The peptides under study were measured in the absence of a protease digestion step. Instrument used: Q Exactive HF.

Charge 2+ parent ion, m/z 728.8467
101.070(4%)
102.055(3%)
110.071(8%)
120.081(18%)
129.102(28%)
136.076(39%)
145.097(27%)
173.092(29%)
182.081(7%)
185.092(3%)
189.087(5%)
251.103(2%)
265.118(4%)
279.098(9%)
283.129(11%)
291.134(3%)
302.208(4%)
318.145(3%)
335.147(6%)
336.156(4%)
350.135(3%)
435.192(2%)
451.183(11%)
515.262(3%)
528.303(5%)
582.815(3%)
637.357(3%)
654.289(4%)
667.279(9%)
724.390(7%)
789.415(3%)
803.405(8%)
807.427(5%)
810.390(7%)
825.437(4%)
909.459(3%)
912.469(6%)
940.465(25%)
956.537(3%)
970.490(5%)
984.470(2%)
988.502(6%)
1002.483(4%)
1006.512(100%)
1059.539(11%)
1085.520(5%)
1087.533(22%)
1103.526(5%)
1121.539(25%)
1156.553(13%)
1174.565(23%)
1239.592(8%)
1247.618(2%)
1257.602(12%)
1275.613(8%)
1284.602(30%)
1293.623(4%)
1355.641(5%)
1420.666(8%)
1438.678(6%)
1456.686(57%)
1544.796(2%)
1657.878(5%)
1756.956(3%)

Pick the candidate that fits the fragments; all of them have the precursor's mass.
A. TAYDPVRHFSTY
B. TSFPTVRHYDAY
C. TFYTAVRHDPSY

(A)

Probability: 99%
Matched peaks:
Imm-H	110.071
Imm-F	120.081
Imm-Y	136.076
a2	145.097
b2	173.092
y1	182.081
int ST	189.087
int YD-CO	251.103
y2-H2O	265.118
int YD	279.098
y2	283.129
b3-H2O	318.145
b3	336.156
int AYD	350.135
b4	451.183
int PVRHF	637.357
y5	654.289
int PVRHFS	724.390
b7	803.405
y6	810.390
y7	909.459
a8	912.469
b8	940.465
y8-H2O	988.502
y8	1006.512
a9	1059.539
b9	1087.533
y9-H2O	1103.526
y9	1121.539
b10-H2O	1156.553
b10	1174.565
a11	1247.618
b11-H2O	1257.602
b11	1275.613
y10	1284.602
y11	1355.641
parent	1456.686